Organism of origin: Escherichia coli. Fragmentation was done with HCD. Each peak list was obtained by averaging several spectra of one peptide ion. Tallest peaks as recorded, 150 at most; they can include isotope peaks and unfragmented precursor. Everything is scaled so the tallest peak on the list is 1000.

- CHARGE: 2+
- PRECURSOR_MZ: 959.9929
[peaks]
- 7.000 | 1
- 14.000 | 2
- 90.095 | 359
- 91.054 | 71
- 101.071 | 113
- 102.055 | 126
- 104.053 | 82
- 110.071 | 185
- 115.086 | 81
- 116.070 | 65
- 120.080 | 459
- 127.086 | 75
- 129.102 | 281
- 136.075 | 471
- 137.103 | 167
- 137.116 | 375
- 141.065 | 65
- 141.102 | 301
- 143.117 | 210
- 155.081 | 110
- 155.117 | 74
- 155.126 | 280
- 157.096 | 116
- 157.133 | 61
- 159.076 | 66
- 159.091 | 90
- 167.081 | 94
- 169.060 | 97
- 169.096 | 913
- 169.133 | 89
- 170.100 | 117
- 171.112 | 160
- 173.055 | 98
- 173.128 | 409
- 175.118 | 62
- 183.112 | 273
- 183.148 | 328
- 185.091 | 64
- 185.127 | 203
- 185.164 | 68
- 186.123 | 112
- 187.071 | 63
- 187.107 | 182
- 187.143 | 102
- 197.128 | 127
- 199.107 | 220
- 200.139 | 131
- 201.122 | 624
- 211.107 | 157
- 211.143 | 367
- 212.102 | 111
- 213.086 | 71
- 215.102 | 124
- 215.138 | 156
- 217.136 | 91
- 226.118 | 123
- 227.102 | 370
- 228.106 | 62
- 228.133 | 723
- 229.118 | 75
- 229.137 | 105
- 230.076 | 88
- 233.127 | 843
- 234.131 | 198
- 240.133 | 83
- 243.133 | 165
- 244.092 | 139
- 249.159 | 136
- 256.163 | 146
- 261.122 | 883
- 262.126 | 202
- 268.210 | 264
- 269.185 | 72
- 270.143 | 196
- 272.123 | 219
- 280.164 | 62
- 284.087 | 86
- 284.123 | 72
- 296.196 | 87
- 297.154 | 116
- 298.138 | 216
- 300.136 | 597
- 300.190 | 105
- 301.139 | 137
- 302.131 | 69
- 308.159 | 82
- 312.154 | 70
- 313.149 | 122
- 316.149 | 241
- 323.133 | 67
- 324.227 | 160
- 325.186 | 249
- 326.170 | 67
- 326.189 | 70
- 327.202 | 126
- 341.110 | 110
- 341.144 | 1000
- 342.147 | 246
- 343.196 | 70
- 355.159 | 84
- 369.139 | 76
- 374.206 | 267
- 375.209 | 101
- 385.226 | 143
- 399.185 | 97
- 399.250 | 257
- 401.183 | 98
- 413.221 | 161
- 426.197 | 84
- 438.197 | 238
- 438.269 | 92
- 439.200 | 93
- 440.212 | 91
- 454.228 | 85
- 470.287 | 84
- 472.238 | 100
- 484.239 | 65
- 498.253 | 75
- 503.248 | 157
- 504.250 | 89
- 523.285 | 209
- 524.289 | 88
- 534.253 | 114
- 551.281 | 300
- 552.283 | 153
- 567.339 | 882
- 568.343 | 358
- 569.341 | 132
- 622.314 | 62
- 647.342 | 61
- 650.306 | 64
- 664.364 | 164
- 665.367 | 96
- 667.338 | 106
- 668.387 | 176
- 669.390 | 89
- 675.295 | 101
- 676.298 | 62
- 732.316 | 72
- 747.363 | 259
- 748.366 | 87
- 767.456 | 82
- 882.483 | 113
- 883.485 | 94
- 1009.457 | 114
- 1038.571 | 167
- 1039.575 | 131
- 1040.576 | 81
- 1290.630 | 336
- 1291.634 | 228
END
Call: SLVTDLPAIFDQFSEAR(+10)
Confidence in the match: 0.90
Next best: none
Modifications: a heavy SILAC label on R17
Formula: C80[13C]6H133N17[15N]4O28
Backbone bonds with an ion: 8 of 16
Explained peaks: 101.071 Imm-Q; 102.055 Imm-E; 120.080 Imm-F; 173.128 a2; 183.112 b2-H2O; 185.127 y1; 201.122 b2; 256.163 y2; 300.190 b3; 454.228 y4-H2O; 472.238 y4; 498.253 b5-H2O; 747.363 y6; 748.366 y6 13C; 1009.457 y8; 1290.630 y11; 1291.634 y11 13C